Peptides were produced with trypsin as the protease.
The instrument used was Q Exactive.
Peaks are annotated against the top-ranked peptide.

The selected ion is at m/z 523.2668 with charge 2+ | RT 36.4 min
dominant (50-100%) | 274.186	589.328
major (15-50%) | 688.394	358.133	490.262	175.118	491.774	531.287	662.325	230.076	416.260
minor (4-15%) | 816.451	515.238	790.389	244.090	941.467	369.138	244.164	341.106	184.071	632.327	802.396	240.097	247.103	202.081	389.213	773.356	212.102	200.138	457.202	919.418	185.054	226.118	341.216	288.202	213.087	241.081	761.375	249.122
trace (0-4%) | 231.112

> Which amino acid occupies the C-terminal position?
R (arginine).

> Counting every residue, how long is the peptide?
9 residues long.

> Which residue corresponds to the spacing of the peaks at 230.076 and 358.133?
It works out to 128.057, which fits glutamine (Q) (residue mass 128.059).

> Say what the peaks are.
| m/z | ion |
|---|---|
| 175.12 | y1 |
| 202.08 | a2 |
| 230.08 | b2 |
| 244.09 | DQ internal |
| 274.19 | y2 |
| 341.11 | b3-NH3 |
| 358.13 | b3 |
| 389.21 | y3 |
| 457.20 | b4 |
| 490.26 | y4 |
| 589.33 | y5 |
| 688.39 | y6 |
| 816.45 | y7 |

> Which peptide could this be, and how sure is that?
NDQVVTDVR
Assignment confidence: firm, 99%